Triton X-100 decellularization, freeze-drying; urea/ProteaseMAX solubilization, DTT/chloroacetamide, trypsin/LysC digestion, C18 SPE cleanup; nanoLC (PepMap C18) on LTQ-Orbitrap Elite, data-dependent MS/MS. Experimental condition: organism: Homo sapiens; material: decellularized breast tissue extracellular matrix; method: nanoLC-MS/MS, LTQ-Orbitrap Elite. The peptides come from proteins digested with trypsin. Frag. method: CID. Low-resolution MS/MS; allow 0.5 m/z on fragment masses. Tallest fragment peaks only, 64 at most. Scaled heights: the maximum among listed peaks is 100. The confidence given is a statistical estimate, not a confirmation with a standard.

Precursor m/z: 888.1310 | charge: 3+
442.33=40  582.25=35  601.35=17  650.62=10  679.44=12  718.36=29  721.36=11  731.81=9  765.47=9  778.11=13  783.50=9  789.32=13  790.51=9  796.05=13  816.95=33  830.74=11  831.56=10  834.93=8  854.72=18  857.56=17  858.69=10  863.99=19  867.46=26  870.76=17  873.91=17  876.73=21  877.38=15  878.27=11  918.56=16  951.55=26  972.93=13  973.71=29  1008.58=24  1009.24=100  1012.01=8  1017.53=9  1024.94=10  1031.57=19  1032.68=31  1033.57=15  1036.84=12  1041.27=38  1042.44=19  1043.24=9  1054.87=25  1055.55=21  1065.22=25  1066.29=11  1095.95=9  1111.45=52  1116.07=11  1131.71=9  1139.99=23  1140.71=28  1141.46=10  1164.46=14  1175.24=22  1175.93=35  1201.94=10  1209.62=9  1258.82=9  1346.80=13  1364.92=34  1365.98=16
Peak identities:
442.33,y5
718.36,y7 +YL
789.32,y8 +A
1031.57,y10 +IE
1041.27,y20^2
582.25,b6
679.44,b7 +P
1364.92,b13
731.81,b14^2 +P
1054.87,b20^2
1111.45,b21^2 +L
1139.99,b22^2 +G
1175.24,b23^2 +A
1017.53,b10-H2O
863.99,y17^2 or b17-H2O^2
918.56,y9 or b9-H2O
1365.98,b13 iso1
Match: VIAQGLPQEVQSNPAVIEAYLGASAH
Probability correct: 0.90
Modified residues: none | Formula: C118H188N32O38 | Error: -1.9 ppm | Intensity explained: 34% | Backbone bonds with an ion: 11 of 25 | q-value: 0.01 | Order not fixed by the main ion series: V1-L6, Q8-N13, A15-V16, I17-E18, S24-H26